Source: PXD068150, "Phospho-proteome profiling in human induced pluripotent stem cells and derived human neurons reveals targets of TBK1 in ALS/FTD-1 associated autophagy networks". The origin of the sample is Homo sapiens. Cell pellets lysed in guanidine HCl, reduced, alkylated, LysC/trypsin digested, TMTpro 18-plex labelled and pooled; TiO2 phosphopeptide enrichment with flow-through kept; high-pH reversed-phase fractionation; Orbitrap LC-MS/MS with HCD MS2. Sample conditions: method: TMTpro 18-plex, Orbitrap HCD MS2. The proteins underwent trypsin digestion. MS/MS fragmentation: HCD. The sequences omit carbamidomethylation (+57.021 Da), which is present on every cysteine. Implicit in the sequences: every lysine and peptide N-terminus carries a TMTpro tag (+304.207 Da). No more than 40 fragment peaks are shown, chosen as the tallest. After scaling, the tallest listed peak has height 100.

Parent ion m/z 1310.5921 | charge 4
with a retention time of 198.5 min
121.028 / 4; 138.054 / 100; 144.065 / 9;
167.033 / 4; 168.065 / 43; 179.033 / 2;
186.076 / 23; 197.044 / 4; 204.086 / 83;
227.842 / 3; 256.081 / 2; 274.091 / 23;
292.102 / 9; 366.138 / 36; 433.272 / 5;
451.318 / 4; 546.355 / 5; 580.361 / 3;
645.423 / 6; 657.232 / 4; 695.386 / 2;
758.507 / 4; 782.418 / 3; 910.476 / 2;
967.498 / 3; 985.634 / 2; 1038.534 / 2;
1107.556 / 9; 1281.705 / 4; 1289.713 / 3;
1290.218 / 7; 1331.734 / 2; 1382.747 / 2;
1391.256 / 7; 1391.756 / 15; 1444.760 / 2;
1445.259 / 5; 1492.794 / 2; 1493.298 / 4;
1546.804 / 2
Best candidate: no reliable match